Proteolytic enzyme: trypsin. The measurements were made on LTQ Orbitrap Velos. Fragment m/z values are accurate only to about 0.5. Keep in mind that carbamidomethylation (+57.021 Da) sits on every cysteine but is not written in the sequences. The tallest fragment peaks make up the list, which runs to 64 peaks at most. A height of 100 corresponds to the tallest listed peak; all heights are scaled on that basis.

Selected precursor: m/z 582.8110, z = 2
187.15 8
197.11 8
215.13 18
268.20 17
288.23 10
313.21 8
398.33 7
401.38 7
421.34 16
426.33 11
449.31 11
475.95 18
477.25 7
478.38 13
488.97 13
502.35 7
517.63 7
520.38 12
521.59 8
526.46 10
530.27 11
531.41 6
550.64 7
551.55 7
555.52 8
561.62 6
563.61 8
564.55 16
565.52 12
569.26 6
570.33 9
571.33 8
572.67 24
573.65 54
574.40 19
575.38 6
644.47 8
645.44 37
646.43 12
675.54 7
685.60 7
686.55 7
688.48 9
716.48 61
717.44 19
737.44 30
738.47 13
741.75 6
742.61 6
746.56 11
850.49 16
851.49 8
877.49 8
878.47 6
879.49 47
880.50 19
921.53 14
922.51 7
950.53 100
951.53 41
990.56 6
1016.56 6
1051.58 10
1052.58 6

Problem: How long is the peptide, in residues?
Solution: It contains 10 residues.

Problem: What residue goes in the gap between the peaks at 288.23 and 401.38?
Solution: The distance between the peaks is 113.15, which fits the residue mass of leucine or isoleucine (L/I), 113.08.

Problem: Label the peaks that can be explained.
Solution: 288.23 = y2 +LR | 401.38 = y3 +L | 530.27 = y4 +E | 645.44 = y5 +D | 716.48 = y6 +A | 879.49 = y7 +Y | 950.53 = y8 +A | 475.95 = y8++ | 1051.58 = y9 +T | 526.46 = y9++ | 215.13 = b2 +IT | 449.31 = b4 +AY | 520.38 = b5 +A | 877.49 = b8 +DEL | 990.56 = b9 +L | 197.11 = b2-H2O | 268.20 = b3-H2O | 502.35 = b5-H2O | 187.15 = a2 | 421.34 = a4 | 573.65 = parent-H2O++ | 646.43 = y5 M+1 | 717.44 = y6 M+1 | 880.50 = y7 M+1 | 951.53 = y8 M+1 | 1052.58 = y9 M+1

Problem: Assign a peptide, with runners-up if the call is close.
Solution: ITAYADELLR
Posterior probability: 99%